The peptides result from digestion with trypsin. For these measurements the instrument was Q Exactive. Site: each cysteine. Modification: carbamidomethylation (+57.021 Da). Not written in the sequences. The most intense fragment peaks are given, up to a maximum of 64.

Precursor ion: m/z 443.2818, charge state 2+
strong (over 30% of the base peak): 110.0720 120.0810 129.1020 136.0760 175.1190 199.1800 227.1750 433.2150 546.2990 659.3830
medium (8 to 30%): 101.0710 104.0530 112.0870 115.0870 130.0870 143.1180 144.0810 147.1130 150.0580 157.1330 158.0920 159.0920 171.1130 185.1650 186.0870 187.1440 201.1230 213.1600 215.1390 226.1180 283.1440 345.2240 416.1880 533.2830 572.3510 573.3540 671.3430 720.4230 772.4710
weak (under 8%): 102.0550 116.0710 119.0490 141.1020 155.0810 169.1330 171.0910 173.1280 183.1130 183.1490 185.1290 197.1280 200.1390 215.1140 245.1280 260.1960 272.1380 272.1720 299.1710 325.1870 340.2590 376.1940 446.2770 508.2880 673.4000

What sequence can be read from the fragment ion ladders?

Given a precursor m/z of 443.2818 and a charge of 2+, the neutral mass equals 884.549 Da.

y series (read from the C-terminus; start 19.018, water plus a proton):
y1 175.1190: +156.1012 = R
y? 376.1940: +201.0750 = a gap that fits N + S (order open)
y? 433.2150: +57.0210 = G
y? 546.2990: +113.0840 = L/I
y? 659.3830: +113.0840 = L/I
y? 772.4710: +113.0880 = L/I
Whole peptide (MH+) minus the last y ion: 113.09 = L/I

b series from the N-terminal end, starting value H+ (1.007):
b2 227.1750: +226.1677 = a mass that would fit L/I + L/I
b3 340.2590: +113.0840 = L/I

Combined: LLLLG(201.0750 Da)R. These steps give only the mass of each gap. Mass does not tell L from I, so L stands for either.

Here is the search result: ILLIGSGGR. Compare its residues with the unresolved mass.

The gap of 201.0750 is SGG, calculated 201.075.
Whole peptide: calculated 884.544 Da, measured 884.549.

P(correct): 99%
Identified fragments: 175.1190 [y1 +R], 376.1940 [y4 +SGG], 433.2150 [y5 +G], 546.2990 [y6 +I], 659.3830 [y7 +L], 772.4710 [y8 +L], 227.1750 [b2 +IL], 340.2590 [b3 +L], 158.0920 [y1-17], 215.1140 [y2-17], 272.1380 [y3-17], 416.1880 [y5-17], 199.1800 [a2], 143.1180 [internal IG-28], 171.1130 [internal IG], 112.0870 [imm(R-17)]